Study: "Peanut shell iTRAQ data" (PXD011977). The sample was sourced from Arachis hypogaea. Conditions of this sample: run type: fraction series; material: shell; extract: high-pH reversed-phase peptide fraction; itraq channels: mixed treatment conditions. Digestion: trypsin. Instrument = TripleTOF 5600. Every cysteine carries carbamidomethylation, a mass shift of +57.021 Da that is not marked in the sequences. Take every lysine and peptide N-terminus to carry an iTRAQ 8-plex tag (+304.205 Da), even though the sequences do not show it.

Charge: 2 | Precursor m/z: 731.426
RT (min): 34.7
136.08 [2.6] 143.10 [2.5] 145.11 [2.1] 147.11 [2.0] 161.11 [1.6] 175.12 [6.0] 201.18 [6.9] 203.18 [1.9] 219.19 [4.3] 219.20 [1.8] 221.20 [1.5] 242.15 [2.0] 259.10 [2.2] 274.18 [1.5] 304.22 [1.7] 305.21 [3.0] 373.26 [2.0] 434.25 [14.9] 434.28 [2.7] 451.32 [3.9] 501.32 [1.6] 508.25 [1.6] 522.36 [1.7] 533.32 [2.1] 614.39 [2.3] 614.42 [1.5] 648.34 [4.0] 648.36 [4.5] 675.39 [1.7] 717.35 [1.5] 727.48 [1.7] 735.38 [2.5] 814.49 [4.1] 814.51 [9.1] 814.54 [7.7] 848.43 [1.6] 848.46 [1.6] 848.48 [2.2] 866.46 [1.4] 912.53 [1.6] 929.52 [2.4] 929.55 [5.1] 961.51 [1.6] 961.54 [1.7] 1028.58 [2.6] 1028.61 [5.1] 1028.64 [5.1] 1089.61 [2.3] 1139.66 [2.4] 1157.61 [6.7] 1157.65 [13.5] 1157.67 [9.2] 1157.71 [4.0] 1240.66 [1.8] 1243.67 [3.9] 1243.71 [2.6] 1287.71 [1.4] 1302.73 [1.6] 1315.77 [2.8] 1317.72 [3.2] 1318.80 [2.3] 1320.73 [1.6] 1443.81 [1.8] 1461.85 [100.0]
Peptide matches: {"EVDSILQVVR": "99%"}
Formula: C57[13C]7H112N17[15N]O20
Share of listed intensity explained: 55%
Backbone bonds with an ion: 9 of 9
Order not fixed by the main ion series: none
Explained peaks: y(1) (175.12), y(2) (274.18), cleaved tag (305.21), y(3) (373.26), b(1) (434.25), y(4) (501.32), b(2) (533.32), y(5) (614.39), b(3) (648.36), y(6) (727.48), b(4) (735.38), y(7) (814.51), b(5) (848.46), y(8)-NH3 (912.53), y(8) (929.55), b(6) (961.54), y(9) (1028.61), b(7) (1089.61), prec (1461.85)